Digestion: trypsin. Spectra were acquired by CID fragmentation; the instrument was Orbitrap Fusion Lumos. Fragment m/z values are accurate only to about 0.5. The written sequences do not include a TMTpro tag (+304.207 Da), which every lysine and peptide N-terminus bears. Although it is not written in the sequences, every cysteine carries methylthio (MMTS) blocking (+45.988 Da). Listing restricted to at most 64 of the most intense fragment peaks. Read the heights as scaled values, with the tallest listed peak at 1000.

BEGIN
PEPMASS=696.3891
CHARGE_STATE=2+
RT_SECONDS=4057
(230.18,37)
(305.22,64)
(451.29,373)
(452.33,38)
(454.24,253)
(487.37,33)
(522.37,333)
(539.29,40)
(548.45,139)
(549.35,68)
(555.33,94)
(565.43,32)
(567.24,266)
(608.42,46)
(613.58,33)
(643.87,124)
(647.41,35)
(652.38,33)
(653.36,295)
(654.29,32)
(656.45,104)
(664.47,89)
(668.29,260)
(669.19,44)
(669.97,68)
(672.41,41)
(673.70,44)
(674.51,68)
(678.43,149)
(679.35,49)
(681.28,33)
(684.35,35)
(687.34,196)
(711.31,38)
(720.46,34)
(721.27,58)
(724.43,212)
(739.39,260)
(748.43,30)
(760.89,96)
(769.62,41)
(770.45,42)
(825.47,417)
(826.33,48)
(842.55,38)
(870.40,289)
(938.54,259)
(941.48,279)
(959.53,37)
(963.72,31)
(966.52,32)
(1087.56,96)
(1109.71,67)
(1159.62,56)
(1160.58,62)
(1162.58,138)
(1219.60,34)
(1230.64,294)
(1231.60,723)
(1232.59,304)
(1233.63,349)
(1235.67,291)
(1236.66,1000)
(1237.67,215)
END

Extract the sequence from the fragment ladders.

Precursor m/z = 696.3891, charge = 2+, neutral mass = 1390.764 Da.

y ladder, read from the C-terminal end, beginning with water plus a proton (19.018):
y1 451.29: +432.27 = K(+304.21)
y2 522.37: +71.08 = A
y3 653.36: +130.99 = M
y4 724.43: +71.07 = A
y5 825.47: +101.04 = T
y6 938.54: +113.07 = L/I
Between the last y ion and the whole peptide (MH+): 453.23 = C(+45.99) with the terminal +304.21

b fragments, read from the N-terminus, starting with one proton (1.007):
b1 454.24: +453.23 = C(+45.99) with the terminal +304.21
b2 567.24: +113.00 = L/I
b3 668.29: +101.05 = T
b4 739.39: +71.10 = A
b5 870.40: +131.01 = M
b6 941.48: +71.08 = A
What is left from the last b ion to MH+ less water: 432.28 = K(+304.21)

Record: peptide CITAMAK, matched; mass 1390.763 Da, calculated. The steps do not tell L from I, so the letters chosen there are not shown by the ladders.

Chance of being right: 0.99
What each peak is:
825.47: y5+
451.29: y1+
522.37: y2+
653.36: y3+
870.40: b5+
941.48: b6+
567.24: b2+
739.39: b4+
668.29: b3+
938.54: y6+
454.24: b1+
724.43: y4+
687.34: p-H2O++
721.27: b4-H2O+
826.33: y5+ iso1
669.19: b3+ iso1
539.29: a2+
452.33: y1+ iso1
654.29: y3+ iso1